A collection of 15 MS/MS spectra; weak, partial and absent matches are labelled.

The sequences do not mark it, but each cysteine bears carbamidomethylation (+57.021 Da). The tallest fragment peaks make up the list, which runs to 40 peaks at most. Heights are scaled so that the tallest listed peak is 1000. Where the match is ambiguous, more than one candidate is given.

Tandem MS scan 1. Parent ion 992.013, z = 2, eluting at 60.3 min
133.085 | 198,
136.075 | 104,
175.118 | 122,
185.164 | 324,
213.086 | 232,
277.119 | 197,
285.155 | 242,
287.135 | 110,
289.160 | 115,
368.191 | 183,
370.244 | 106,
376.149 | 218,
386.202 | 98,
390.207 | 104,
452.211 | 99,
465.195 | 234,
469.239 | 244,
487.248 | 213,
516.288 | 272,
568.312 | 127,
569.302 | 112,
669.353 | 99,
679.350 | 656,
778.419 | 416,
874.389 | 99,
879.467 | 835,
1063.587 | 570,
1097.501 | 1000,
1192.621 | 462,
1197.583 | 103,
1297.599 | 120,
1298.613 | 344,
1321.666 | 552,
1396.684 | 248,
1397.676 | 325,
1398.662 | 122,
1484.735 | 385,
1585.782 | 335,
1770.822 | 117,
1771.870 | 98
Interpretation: VIGGATYEEALTVYNLNR
Conf.: 99%
Peaks accounted for:
136.075 immonium Y
175.118 y1
185.164 a2
287.135 int GGAT
289.160 y2
465.195 int ATYE
516.288 y4
679.350 y5
778.419 y6
879.467 y7
1063.587 y9
1192.621 y10
1321.666 y11
1484.735 y12
1585.782 y13

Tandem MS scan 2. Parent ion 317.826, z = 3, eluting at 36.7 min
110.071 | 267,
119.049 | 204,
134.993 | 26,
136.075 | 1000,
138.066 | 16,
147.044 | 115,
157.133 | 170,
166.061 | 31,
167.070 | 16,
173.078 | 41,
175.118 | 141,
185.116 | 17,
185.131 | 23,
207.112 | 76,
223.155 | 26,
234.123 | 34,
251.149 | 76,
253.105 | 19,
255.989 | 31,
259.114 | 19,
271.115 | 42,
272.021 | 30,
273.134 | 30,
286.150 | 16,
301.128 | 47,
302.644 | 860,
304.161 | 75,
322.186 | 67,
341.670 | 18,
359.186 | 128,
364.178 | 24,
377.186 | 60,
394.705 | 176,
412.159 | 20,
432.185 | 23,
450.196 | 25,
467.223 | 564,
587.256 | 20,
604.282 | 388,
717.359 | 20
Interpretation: YALHYER
Conf.: 99%
Peaks accounted for:
110.071 immonium H
136.075 immonium Y
175.118 y1
207.112 a2
223.155 int LH-CO
234.123 b4-H2O²⁺
251.149 int LH
273.134 int HY-CO
286.150 y2-H2O
301.128 int HY
302.644 y4²⁺
304.161 y2
322.186 int ALH
359.186 y5²⁺
394.705 y6²⁺
450.196 y3-NH3
467.223 y3
587.256 y4-NH3
604.282 y4
717.359 y5

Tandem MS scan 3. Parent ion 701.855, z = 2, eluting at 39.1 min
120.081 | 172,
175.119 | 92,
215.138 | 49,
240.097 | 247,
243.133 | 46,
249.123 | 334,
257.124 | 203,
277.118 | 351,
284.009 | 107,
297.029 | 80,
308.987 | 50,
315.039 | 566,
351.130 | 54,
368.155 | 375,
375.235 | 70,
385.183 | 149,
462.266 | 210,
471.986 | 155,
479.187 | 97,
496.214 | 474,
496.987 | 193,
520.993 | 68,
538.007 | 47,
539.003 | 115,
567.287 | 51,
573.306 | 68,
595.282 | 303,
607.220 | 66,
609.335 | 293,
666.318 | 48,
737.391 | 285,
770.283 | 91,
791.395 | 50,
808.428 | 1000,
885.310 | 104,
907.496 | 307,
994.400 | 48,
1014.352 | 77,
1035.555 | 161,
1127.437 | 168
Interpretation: [Gln->pyro-Glu]-QQQQVAQFSTVR
Conf.: 99%
Peaks accounted for:
120.081 immonium F
175.119 y1
240.097 b2
257.124 int QQ
351.130 b3-NH3
368.155 b3
375.235 y3
385.183 int QQQ
462.266 y4
479.187 b4-NH3
496.214 b4
567.287 a5
573.306 y10-H2O²⁺
595.282 b5
609.335 y5
666.318 b6
737.391 y6
791.395 y7-NH3
808.428 y7
907.496 y8
1035.555 y9

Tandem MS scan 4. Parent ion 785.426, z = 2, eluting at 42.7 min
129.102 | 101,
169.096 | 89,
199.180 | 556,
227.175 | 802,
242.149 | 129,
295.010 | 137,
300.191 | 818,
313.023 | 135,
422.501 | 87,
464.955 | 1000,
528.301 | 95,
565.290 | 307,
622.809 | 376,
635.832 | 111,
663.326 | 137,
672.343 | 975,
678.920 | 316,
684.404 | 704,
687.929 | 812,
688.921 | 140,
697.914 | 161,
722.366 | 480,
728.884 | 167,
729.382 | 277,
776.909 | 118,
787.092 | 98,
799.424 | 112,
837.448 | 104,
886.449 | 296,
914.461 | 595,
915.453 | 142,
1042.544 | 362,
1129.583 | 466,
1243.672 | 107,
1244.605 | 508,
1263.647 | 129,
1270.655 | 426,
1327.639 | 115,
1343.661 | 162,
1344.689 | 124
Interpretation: LLVDSKDDERVPAL
Conf.: 99%
Peaks accounted for:
169.096 int PA
199.180 a2
227.175 b2
300.191 y3
528.301 b5
565.290 y10²⁺
622.809 y11²⁺
635.832 b11²⁺
663.326 y12-H2O²⁺
672.343 y12²⁺
684.404 y6
728.884 y13²⁺
729.382 y13²⁺ iso1
776.909 prec-NH3²⁺
799.424 y7
886.449 b8
914.461 y8
1042.544 y9
1129.583 y10
1244.605 y11
1270.655 b11
1343.661 y12

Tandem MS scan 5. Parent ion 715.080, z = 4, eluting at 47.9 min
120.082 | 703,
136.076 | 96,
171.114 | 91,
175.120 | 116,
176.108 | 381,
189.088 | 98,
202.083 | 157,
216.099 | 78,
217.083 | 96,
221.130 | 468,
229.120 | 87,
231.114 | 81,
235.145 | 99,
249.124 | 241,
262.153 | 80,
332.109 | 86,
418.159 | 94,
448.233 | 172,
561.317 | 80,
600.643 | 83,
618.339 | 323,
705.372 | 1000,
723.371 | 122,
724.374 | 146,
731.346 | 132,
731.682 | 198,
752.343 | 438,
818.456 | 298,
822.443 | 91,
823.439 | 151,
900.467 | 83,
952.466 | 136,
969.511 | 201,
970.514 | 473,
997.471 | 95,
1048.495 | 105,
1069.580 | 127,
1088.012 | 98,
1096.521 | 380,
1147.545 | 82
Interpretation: FTNSDTPTSFN[Deamidated]HMDSDKLSGLWSRI
Conf.: 55%
Other contenders: anything else, 45%
Peaks accounted for:
120.082 immonium F
221.130 a2
231.114 b2-H2O
249.124 b2
418.159 int TNSD
561.317 y4
731.346 y19³⁺
731.682 y19³⁺ iso1
818.456 y7
997.471 y17²⁺
1088.012 y19-NH3²⁺
1096.521 y19²⁺

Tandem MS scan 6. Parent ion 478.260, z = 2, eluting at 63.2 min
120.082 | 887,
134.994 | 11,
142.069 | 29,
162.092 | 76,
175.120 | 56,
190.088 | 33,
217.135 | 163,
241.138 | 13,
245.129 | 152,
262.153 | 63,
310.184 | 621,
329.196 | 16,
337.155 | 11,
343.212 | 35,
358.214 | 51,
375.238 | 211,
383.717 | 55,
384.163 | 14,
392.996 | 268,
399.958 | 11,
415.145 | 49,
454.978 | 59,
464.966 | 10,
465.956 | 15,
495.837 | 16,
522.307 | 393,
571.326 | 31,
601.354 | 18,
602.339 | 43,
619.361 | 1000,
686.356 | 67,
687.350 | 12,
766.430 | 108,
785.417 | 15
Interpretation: [Acetyl]-FFPFISR
Conf.: 99%
Peaks accounted for:
120.082 immonium F
162.092 a1
175.120 y1
190.088 b1
245.129 y2-NH3
262.153 y2
310.184 y5²⁺
337.155 b2
358.214 y3-NH3
375.238 y3
383.717 y6²⁺
522.307 y4
601.354 y5-H2O
602.339 y5-NH3
619.361 y5
766.430 y6

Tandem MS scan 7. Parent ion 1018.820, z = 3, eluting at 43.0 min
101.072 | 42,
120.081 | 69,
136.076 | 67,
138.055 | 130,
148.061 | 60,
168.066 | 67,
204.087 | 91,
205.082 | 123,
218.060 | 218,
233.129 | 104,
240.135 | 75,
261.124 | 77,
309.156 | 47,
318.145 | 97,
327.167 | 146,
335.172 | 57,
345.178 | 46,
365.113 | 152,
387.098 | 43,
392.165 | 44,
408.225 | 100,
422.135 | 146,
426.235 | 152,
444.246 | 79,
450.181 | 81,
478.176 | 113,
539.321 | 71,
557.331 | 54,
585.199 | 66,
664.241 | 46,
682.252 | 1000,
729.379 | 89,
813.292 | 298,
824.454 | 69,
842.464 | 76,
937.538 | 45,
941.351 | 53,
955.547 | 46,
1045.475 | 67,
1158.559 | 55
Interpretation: ASVSVLGDILGSAMQNTQNLLQMPYGCGE with an M+1 precursor
Conf.: 75%
Other contenders: ASVSVLGDILGSAMQNTQN[Deamidated]LLQMPYGCGE, 5%; anything else, 20%
Peaks accounted for for the first candidate:
101.072 immonium Q
136.076 immonium Y
148.061 y1
205.082 y2
218.060 int GC
233.129 int PY-CO
240.135 b3-H2O
261.124 int PY
318.145 int PYG
327.167 b4-H2O
345.178 b4
365.113 y3
392.165 int MPY
422.135 y4
426.235 b5-H2O
444.246 b5
478.176 int PYGC
539.321 b6-H2O
557.331 b6
585.199 y5
664.241 y6-H2O
682.252 y6
729.379 b8
813.292 y7
824.454 b9-H2O
842.464 b9
937.538 b10-H2O
941.351 y8
955.547 b10

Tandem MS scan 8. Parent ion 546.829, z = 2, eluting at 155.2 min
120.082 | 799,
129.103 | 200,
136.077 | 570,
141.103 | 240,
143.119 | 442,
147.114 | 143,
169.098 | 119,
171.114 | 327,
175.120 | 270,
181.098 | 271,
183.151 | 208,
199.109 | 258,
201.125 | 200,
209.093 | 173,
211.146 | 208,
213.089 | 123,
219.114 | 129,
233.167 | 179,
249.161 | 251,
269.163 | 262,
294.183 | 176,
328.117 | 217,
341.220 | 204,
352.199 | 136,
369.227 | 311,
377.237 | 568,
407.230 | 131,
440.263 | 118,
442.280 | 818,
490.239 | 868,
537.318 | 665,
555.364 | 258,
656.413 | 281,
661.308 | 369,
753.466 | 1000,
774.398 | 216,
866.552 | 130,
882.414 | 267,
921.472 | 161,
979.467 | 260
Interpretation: EPLPTLPLGR
Conf.: 90%
Peaks accounted for:
175.120 y1
199.109 a2
209.093 b2-H2O
377.237 y7²⁺
442.280 y4
555.364 y5
656.413 y6
753.466 y7
866.552 y8

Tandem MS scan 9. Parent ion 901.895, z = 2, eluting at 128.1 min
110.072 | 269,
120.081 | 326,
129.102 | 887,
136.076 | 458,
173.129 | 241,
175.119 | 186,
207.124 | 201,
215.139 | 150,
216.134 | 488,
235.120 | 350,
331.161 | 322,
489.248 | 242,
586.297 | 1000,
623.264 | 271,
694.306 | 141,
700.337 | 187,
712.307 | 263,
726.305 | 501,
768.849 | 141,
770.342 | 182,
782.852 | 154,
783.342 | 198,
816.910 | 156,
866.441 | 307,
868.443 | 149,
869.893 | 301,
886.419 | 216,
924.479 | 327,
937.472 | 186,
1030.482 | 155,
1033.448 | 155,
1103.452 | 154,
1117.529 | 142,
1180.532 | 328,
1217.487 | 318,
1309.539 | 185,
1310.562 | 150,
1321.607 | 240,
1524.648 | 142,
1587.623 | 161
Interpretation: SKDYEFM[Oxidation]WNPHLGY
Conf.: 99%
Peaks accounted for:
110.072 immonium H
120.081 immonium F
136.076 immonium Y
207.124 int PH-CO
216.134 b2
235.120 int PH
331.161 b3
489.248 y4
586.297 y5
623.264 b5
700.337 y6
726.305 b11²⁺
770.342 b6
782.852 b12²⁺
869.893 prec-CH4SO²⁺
886.419 y7
1033.448 y8
1103.452 b8
1180.532 y9
1217.487 b9

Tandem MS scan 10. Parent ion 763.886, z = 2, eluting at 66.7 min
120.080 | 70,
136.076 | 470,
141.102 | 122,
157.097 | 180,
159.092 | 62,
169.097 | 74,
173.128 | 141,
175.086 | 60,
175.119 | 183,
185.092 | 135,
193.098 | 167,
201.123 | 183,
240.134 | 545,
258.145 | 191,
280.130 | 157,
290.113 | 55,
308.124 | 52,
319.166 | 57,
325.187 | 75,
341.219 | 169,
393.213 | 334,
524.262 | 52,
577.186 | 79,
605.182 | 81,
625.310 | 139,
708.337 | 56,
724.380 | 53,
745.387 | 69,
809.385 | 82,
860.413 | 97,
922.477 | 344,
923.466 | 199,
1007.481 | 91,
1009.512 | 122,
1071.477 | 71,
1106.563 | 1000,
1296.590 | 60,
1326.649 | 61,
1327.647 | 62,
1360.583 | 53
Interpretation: ISGYPSPTVTWYR
Conf.: 99%
Peaks accounted for:
136.076 immonium Y
157.097 int PS-CO
159.092 immonium W
173.128 a2
175.119 y1
185.092 int PS
201.123 b2
240.134 b3-H2O
258.145 b3
290.113 int SGY-H2O
308.124 int SGY
524.262 y3
625.310 y4
724.380 y5
922.477 y7
1009.512 y8
1106.563 y9
1326.649 y11
1327.647 y11 iso1

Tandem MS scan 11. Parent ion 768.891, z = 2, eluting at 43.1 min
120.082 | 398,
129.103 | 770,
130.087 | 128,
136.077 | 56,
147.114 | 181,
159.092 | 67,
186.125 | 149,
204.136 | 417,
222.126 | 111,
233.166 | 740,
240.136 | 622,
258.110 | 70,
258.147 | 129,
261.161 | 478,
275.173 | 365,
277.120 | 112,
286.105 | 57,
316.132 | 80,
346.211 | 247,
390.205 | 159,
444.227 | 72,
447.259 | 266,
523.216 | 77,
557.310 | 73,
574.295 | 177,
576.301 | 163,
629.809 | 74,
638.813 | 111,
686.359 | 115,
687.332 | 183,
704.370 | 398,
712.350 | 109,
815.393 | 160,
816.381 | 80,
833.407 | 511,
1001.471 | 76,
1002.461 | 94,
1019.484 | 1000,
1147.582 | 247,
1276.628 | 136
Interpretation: LFEKWEQETAAGK
Conf.: 99%
Peaks accounted for:
120.082 immonium F
129.103 y1-H2O
130.087 y1-NH3
147.114 y1
159.092 immonium W
186.125 y2-H2O
204.136 y2
233.166 a2
258.110 int EQ
258.147 y3-NH3
261.161 b2
275.173 y3
277.120 int FE
316.132 int WE
346.211 y4
390.205 b3
444.227 int EKW
447.259 y5
574.295 y10²⁺
576.301 y6
629.809 y11-H2O²⁺
638.813 y11²⁺
687.332 y7-NH3
712.350 y12²⁺
815.393 y8-H2O
833.407 y8
1001.471 y9-H2O
1002.461 y9-NH3
1019.484 y9
1147.582 y10
1276.628 y11

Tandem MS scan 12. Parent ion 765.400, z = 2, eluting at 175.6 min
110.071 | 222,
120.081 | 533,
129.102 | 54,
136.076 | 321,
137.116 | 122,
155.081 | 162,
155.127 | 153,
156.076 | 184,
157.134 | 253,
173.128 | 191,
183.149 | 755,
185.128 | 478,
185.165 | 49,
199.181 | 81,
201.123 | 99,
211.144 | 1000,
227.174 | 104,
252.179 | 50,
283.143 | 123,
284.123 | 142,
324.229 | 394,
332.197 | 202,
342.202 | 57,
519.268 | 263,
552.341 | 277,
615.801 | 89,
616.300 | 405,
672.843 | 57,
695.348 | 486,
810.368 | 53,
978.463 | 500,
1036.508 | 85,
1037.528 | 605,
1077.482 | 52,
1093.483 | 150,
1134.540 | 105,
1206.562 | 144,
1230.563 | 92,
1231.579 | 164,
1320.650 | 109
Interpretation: PIILDPADPTGNLGH
Conf.: 99%
Peaks accounted for:
110.071 immonium H
156.076 y1
183.149 a2
199.181 int II-CO
211.144 b2
227.174 int II
284.123 int DPA
324.229 b3
342.202 int ILD
552.341 b5
695.348 y7
810.368 y8
978.463 y10
1093.483 y11
1206.562 y12

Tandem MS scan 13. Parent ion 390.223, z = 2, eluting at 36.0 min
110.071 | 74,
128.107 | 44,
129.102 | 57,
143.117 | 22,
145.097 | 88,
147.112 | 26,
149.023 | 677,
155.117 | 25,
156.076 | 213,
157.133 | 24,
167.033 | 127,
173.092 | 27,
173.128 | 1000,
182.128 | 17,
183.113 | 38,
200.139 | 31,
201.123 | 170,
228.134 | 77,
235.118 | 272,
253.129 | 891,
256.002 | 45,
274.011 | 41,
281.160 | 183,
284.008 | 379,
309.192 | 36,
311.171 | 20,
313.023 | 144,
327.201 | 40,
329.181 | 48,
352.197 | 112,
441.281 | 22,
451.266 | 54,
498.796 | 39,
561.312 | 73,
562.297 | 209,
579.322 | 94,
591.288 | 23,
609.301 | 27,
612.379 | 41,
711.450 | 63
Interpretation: TVQVVPH
Conf.: 99%
Peaks accounted for:
110.071 immonium H
156.076 y1
173.128 a2
183.113 b2-H2O
200.139 int VQ-CO
201.123 b2
228.134 int VQ
235.118 y2-H2O
253.129 y2
311.171 b3-H2O
327.201 int VQV
329.181 b3
352.197 y3
451.266 y4
562.297 y5-NH3
579.322 y5

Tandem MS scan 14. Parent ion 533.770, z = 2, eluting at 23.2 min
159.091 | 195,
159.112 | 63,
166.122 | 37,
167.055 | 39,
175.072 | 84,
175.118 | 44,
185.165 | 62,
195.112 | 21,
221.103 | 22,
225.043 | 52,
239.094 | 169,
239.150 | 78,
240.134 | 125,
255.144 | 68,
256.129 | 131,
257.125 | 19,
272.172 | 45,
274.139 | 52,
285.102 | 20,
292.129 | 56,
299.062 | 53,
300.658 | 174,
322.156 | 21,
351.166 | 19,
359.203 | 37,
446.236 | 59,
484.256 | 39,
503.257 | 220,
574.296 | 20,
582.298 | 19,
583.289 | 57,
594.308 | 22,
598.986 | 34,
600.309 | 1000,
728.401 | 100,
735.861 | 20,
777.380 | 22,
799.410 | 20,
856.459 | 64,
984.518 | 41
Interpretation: [Acetyl]-APQQPGSSPR
Conf.: 99%
Peaks accounted for:
175.072 int SS
175.118 y1
255.144 y2-NH3
257.125 int QQ
272.172 y2
300.658 y6²⁺
359.203 y3
446.236 y4
503.257 y5
582.298 y6-H2O
600.309 y6

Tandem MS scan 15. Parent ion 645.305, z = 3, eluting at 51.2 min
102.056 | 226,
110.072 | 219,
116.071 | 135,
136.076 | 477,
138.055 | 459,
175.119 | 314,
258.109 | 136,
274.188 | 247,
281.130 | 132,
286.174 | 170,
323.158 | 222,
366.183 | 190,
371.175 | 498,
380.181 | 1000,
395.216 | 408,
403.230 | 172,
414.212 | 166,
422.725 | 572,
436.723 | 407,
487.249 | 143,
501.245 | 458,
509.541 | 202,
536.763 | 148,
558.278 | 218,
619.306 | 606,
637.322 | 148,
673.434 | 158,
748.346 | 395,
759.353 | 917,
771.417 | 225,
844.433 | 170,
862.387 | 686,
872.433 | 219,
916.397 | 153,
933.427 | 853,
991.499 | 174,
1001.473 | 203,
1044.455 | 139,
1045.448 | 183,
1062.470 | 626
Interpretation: RTHYSNIEANESEEVR
Conf.: 99%
Peaks accounted for:
102.056 immonium E
110.072 immonium H
136.076 immonium Y
175.119 y1
274.188 y2
323.158 b5²⁺
371.175 b6-H2O²⁺
380.181 b6²⁺
395.216 b3
403.230 y3
436.723 b7²⁺
501.245 b8²⁺
536.763 b9²⁺
558.278 b4
619.306 y5
748.346 y6
759.353 b6
862.387 y7
872.433 b7
916.397 y8-NH3
933.427 y8
1001.473 b8
1044.455 y9-H2O
1045.448 y9-NH3
1062.470 y9

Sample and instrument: Sample source (organism): Homo sapiens. Precursor fragmentation: HCD.